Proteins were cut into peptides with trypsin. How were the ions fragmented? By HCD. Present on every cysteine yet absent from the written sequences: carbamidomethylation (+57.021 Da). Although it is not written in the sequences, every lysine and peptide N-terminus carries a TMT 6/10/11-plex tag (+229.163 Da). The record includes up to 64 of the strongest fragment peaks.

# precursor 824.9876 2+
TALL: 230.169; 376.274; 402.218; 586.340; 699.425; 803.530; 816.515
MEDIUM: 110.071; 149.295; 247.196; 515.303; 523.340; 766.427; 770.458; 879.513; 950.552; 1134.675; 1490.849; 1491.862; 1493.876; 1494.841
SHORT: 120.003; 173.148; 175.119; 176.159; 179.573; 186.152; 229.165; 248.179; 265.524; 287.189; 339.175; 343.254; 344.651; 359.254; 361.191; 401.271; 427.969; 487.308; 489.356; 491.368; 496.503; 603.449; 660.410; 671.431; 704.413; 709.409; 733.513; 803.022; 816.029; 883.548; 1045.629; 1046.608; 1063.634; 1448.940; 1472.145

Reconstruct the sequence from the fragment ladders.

The neutral mass is 1647.961 Da for the 2+ precursor at m/z 824.9876.

y ladder, read from the C-terminal end, beginning with water plus a proton (19.018):
y1 376.274: +357.256 = K(+229.16)
y2 523.340: +147.066 = F
y? 709.409: +186.069 = a gap that could be W, or A + D, or E + G
y? 766.427: +57.018 = G
y? 879.513: +113.086 = L/I
y? 950.552: +71.039 = A
y? 1063.634: +113.082 = L/I
y? 1134.675: +71.041 = A
From the last y ion to the whole peptide (MH+): 514.29 = a gap that could be E + R, or V + W, after taking off the terminal +229.16

b series read N-terminus first; origin at a proton (1.007):
b1 287.189: +286.182 = G with the terminal +229.16
b2 402.218: +115.029 = D
b3 515.303: +113.085 = L/I
b4 586.340: +71.037 = A
b5 699.425: +113.085 = L/I
b6 770.458: +71.033 = A
b7 883.548: +113.090 = L/I

So far the sequence reads GDLALALG[gap 186.069]FK, with masses in place of the unread parts. L is written for L/I.

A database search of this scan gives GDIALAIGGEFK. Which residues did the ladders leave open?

186.069: GE, 186.064 by calculation
Whole peptide: calculated 1647.960 Da, measured 1647.961.

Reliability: 0.99
Annotation:
m/z 230.169: whole tag
m/z 586.340: b4
m/z 402.218: b2
m/z 376.274: y1
m/z 699.425: b5
m/z 770.458: b6
m/z 766.427: y5
m/z 950.552: y7
m/z 879.513: y6
m/z 515.303: b3
m/z 523.340: y2
m/z 1134.675: y9
m/z 883.548: b7
m/z 709.409: y4
m/z 1063.634: y8
m/z 487.308: a3
m/z 671.431: a5
m/z 1045.629: y8-H2O
m/z 287.189: b1
m/z 1046.608: y8-NH3
m/z 359.254: y1-NH3